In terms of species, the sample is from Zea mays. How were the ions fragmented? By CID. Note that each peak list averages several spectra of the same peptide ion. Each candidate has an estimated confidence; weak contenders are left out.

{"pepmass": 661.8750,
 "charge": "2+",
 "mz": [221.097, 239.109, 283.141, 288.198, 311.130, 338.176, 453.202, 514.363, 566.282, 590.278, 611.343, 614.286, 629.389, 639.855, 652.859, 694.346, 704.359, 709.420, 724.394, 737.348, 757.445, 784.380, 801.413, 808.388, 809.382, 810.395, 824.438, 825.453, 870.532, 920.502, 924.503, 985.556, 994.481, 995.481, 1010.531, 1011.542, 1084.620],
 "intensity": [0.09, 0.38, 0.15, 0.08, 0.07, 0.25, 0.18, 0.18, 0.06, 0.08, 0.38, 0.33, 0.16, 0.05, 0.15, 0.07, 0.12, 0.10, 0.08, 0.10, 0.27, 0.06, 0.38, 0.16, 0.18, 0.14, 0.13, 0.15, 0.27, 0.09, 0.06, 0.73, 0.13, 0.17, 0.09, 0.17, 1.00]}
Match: THVDLQDLLLR (near certain)
Mods: none | Formula: C58H99N17O18 | Calculated monoisotopic mass: 1321.7354 Da | Explained intensity: 59% | Order taken from the database: L10-R11
Fragment matches: 221.097 b2-H2O | 239.109 b2 | 288.198 y2 | 338.176 b3 | 453.202 b4 | 514.363 y4 | 566.282 b5 | 611.343 y10(2+) | 629.389 y5 | 652.859 p-H2O(2+) | 694.346 b6 | 757.445 y6 | 870.532 y7 | 985.556 y8 | 1084.620 y9